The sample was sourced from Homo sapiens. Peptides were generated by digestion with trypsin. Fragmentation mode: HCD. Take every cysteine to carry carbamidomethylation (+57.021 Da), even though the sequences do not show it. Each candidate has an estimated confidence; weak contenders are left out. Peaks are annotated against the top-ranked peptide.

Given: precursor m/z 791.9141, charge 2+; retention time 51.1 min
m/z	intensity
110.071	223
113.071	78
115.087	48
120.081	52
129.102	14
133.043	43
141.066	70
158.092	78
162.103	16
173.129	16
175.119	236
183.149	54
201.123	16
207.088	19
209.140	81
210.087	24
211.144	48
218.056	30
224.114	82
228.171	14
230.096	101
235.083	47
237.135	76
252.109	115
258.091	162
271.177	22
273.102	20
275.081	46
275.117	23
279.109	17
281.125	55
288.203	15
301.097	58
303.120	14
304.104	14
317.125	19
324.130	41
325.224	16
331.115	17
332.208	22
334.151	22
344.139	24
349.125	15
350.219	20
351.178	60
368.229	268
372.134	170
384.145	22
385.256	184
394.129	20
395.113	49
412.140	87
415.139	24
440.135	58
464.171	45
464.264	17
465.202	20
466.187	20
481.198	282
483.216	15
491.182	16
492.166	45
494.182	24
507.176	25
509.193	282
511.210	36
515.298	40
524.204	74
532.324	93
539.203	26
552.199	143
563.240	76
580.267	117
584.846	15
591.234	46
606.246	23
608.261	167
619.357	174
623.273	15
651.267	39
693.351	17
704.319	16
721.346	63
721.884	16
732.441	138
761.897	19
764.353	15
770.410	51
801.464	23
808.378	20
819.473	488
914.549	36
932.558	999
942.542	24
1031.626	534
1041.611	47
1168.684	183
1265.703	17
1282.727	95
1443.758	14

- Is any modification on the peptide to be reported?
  Yes, list carbamylation on the N-terminus.

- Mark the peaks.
  175.119 [y1 +R] | 288.203 [y2 +I] | 385.256 [y3 +P] | 532.324 [y4 +F] | 619.357 [y5 +S] | 732.441 [y6 +L] | 819.473 [y7 +S] | 932.558 [y8 +L] | 1031.626 [y9 +V] | 1168.684 [y10 +H] | 584.846 [y10++] | 1282.727 [y11 +N] | 721.884 [y12++ +C] | 141.066 [b1 +[Carbamyl]-P] | 301.097 [b2 +C] | 415.139 [b3 +N] | 552.199 [b4 +H] | 651.267 [b5 +V] | 764.353 [b6 +L] | 158.092 [y1-NH3] | 271.177 [y2-NH3] | 368.229 [y3-NH3] | 515.298 [y4-NH3] | 801.464 [y7-H2O] | 914.549 [y8-H2O] | 1265.703 [y11-NH3] | 113.071 [a1] | 273.102 [a2] | 524.204 [a4] | 623.273 [a5] | 173.129 [internal LS-CO] | 183.149 [internal PI-CO] | 201.123 [internal LS] | 209.140 [internal HV-CO] | 211.144 [internal PI] | 224.114 [internal NH-CO] | 237.135 [internal HV] | 252.109 [internal NH] | 275.081 [internal CN] | 350.219 [internal HVL] | 351.178 [internal NHV] | 412.140 [internal CNH] | 464.264 [internal NHVL] | 511.210 [internal CNHV] | 110.071 [immonium H] | 120.081 [immonium F] | 133.043 [immonium C(cam)]

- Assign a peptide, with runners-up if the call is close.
  #1 [Carbamyl]-PCNHVLSLSFPIR (0.99)

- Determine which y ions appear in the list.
  y1, y2, y3, y4, y5, y6, y7, y8, y9, y10, y11 and y12.

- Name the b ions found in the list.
  b1, b2, b3, b4, b5 and b6.